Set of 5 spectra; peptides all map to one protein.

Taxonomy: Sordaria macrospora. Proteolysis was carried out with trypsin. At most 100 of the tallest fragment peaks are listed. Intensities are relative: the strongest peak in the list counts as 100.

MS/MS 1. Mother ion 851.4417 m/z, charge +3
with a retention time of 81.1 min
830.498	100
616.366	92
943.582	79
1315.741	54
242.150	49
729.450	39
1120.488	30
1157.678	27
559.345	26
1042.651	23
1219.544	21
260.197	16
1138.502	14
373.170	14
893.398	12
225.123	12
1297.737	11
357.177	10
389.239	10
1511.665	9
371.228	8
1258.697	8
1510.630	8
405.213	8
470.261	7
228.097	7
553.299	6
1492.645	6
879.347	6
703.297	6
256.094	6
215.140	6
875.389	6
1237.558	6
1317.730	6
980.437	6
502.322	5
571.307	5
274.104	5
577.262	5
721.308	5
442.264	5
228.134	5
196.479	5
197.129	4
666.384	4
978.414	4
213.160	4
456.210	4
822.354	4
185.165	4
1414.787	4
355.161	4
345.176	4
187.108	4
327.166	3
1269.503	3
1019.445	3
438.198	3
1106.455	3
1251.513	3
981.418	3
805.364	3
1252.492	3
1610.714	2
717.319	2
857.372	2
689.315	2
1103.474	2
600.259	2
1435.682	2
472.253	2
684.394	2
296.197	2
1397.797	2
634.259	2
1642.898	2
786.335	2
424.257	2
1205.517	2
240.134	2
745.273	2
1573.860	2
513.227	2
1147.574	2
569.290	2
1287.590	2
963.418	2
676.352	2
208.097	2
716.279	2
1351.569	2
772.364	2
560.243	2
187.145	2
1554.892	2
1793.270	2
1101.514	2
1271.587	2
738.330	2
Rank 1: IQYGDGSTASGTVGTDVITLGGLQ(deam)IK
Chance of being right: 99%
Identified fragments:
y2 260.197
y3 389.239
y4 502.322
y5 559.345
y6 616.366
y7 729.450
y8 830.498
y9 943.582
y10 1042.651
y11 1157.678
y13 1315.741
b2 242.150
b3 405.213
b5 577.262
b7 721.308
b9 893.398
b10 980.437
b12 1138.502
b13 1237.558
y3-H2O 371.228
y13-H2O 1297.737
y14-NH3 1397.797
y17-NH3 1642.898
y24-NH3 2+ 1147.574
b2-NH3 225.123
b7-H2O 703.297
b9-H2O 875.389
b11-H2O 1019.445
b12-H2O 1120.488
b16-H2O 1492.645
internal VI-CO 185.165
internal IT-CO 187.145
internal IT-H2O 197.129
internal VI 213.160
internal IT 215.140
internal LGG 228.134
internal GTD-H2O 256.094
internal GTD 274.104
internal SGTV 345.176
internal GGLQ(deam) 357.177
internal VGTD 373.170

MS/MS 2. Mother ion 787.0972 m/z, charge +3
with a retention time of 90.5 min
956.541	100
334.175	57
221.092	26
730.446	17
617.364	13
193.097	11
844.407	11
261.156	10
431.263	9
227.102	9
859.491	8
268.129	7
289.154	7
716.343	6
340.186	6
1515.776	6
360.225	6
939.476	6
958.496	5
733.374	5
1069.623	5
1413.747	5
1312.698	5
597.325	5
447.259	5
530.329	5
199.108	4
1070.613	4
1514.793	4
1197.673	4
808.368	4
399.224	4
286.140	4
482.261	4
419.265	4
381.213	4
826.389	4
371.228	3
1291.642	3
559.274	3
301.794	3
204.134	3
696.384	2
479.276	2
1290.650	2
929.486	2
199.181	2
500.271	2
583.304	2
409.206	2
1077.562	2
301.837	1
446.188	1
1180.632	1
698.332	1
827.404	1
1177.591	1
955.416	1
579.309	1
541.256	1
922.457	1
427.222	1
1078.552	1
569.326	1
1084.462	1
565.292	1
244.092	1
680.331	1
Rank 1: GYLIPSTITTDQLPELSVAVGGK
Chance of being right: 99%
Identified fragments:
y2 204.134
y3 261.156
y4 360.225
y5 431.263
y6 530.329
y7 617.364
y8 730.446
y9 859.491
y10 956.541
y11 1069.623
y12 1197.673
y13 1312.698
y14 1413.747
y15 1514.793
b2 221.092
b3 334.175
b4 447.259
b12 1290.650
a2 193.097
a4 419.265
internal PE-CO 199.108
internal PE 227.102
internal DQ 244.092
internal PST-H2O 268.129
internal PST 286.140
internal LPE 340.186
internal LSVA 371.228
internal IPST 399.224
internal PELS 427.222
internal TTDQ 446.188
internal PSTIT 500.271
internal PELSVA 597.325
b12 M+1 1291.642

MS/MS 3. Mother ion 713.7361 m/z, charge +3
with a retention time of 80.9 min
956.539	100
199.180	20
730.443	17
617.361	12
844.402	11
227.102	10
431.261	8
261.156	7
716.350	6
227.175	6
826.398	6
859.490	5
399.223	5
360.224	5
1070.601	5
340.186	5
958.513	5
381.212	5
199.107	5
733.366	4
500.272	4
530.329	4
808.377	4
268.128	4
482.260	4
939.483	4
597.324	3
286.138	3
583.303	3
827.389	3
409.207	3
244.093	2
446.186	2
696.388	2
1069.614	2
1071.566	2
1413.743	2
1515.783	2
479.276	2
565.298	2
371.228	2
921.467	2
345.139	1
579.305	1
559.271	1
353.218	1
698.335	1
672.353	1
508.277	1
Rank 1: LIPSTITTDQLPELSVAVGGK
Chance of being right: 99%
Identified fragments:
y3 261.156
y4 360.224
y5 431.261
y6 530.329
y7 617.361
y8 730.443
y9 859.490
y10 956.539
y11 1069.614
y14 1413.743
b2 227.175
a2 199.180
internal PE-CO 199.107
internal PE 227.102
internal DQ 244.093
internal PST-H2O 268.128
internal PST 286.138
internal LPE 340.186
internal TDQ 345.139
internal LSVA 371.228
internal IPST 399.223
internal TTDQ 446.186
internal PSTIT 500.272
internal PELSVA 597.324

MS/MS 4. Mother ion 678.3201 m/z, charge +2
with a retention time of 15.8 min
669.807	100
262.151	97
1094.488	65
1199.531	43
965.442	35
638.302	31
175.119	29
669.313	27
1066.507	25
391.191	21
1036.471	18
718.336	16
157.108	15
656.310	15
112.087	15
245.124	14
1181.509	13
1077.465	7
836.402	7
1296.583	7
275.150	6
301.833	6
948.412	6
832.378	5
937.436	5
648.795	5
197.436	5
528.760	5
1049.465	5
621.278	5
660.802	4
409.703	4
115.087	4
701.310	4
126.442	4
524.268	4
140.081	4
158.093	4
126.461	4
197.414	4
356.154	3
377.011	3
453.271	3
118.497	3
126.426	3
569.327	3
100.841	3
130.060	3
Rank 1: RYGFNPTEESR
Chance of being right: 99%
Identified fragments:
y1 175.119
y2 262.151
y3 391.191
y5 621.278
y6 718.336
y7 832.378
y9 1036.471
y10 1199.531
b4 524.268
b5 638.302
b7 836.402
b8 965.442
b9 1094.488
b10 1181.509
y1-H2O 157.108
y1-NH3 158.093
y2-NH3 245.124
y6-NH3 701.310
b7-H2O 2+ 409.703
b8-NH3 948.412
b9-NH3 1077.465
p-H2O 2+ 669.313
p-NH3 2+ 669.807
Imm-R-NH3 112.087

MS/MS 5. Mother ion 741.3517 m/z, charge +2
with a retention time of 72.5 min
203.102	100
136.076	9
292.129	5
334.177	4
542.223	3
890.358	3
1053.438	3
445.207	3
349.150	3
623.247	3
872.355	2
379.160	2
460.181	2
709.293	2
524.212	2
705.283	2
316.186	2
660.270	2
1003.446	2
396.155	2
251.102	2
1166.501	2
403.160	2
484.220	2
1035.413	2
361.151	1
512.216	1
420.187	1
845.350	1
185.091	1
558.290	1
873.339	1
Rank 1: YSYQYQGYLIPS
Chance of being right: 99%
Identified fragments:
y2 203.102
y3 316.186
b2 251.102
b4 542.223
b5 705.283
b7 890.358
b8 1053.438
b9 1166.501
y2-H2O 185.091
b3-H2O 396.155
b4-H2O 524.212
b7-H2O 872.355
b7-NH3 873.339
b8-H2O 1035.413
internal YQ 292.129
internal GYL 334.177
internal YQG 349.150
internal SYQ-H2O 361.151
internal SYQ 379.160
internal QYQ 420.187
internal YQGY 512.216
Imm-Y 136.076

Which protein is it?
Peptidase A1 domain-containing protein (SMACR_07843, A0A8S8ZLD4).

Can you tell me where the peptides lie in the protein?
RYGFNPTEESR (53-63), IQYGDGSTASGTVGTDVITLGGLQIK (176-201), YSYQYQGYLIPS (359-370), GYLIPSTITTDQLPELSVAVGGK (365-387), LIPSTITTDQLPELSVAVGGK (367-387).

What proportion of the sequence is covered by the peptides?
The coverage comes to 66 of 493 residues, or 13%.